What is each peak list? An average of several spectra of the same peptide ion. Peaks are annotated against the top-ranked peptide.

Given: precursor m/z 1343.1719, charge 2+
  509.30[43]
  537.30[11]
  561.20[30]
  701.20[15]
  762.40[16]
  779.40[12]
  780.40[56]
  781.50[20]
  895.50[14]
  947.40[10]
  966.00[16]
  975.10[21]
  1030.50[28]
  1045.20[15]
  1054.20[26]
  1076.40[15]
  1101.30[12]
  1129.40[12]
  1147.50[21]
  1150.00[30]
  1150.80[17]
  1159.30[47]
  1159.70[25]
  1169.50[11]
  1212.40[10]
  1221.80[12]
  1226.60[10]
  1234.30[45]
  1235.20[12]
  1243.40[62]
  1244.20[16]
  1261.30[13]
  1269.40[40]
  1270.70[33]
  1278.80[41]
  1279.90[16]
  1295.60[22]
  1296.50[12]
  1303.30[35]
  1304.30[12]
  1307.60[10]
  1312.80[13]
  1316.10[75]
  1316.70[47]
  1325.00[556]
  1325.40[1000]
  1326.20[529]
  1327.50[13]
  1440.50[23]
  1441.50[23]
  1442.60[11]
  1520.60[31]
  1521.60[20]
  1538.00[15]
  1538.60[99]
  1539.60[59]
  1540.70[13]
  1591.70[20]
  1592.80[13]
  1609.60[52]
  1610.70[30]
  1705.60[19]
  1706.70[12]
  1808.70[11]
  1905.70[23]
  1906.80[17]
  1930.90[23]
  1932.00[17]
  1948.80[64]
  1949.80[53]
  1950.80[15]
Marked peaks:
1538.60  y15
1948.80  y19
1539.60  y15+i
780.40  y7
1949.80  y19+i
1609.60  y16
1159.30  y23^2
509.30  y4
1278.80  y26^2
1520.60  y15-H2O
1150.00  y23-H2O^2
1610.70  y16+i
561.20  b6-H2O
1054.20  y21^2
1905.70  b20
1930.90  y19-H2O
1147.50  b12
975.10  y19^2
781.50  y7+i
1932.00  y19-H2O+i
1906.80  b20+i
Proposed sequence: EAPAPISAPLEAPGSATTEDVGDHKPK
Probability correct: 99%
Calculated monoisotopic mass: 2684.3293 Da; Explained intensity: 21%; Bond coverage: 8 of 26; Source protein: Na(+)/H(+) exchange regulatory cofactor NHE-RF3 (Pdzk1, Q9JJ40); Organism: Rattus norvegicus; Order taken from the database: A2-A4, P5-I6, S7-A8, P9-E11, P13-D20, V21-D23, H24-K27

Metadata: Sample species: Rattus norvegicus. Fragmentation: CID. Fragments were measured at unit resolution, so match them within 0.5 m/z.